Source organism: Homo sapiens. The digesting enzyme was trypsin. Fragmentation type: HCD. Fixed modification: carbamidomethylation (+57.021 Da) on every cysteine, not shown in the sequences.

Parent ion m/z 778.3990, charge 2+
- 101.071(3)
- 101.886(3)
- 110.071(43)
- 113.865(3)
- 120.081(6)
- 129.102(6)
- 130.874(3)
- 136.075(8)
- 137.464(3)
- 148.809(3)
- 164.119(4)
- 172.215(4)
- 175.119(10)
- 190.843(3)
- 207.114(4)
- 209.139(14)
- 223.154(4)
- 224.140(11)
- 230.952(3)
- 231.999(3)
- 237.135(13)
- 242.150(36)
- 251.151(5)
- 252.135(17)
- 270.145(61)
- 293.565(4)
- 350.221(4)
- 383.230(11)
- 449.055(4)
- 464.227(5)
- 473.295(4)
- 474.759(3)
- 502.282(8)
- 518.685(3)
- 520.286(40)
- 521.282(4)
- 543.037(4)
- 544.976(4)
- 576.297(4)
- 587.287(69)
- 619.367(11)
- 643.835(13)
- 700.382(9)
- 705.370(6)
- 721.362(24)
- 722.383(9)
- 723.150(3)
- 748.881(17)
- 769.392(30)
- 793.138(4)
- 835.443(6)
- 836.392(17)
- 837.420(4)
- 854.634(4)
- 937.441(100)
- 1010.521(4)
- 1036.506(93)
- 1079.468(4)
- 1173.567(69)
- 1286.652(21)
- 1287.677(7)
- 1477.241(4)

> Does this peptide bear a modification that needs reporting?
Affirmative: acetylation on the N-terminus.

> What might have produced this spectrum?
(ac)-NLLHVTDTGVGMTR
ID confidence: confident, 99%

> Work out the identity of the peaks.
937.441 y9 | 1036.506 y10 | 587.287 y11++ | 1173.567 y11 | 270.145 b2 | 110.071 immonium H | 520.286 b4 | 242.150 a2 | 769.392 prec-H2O++ | 721.362 y7 | 1286.652 y12 | 836.392 y8 | 252.135 b2-H2O | 209.139 internal-HV-CO | 237.135 internal-HV | 643.835 y12++ | 383.230 b3 | 175.119 y1 | 700.382 y13++ | 502.282 b4-H2O | 835.443 b7 | 464.227 y4 | 251.151 internal-LH | 350.221 internal-LHV | 223.154 internal-LH-CO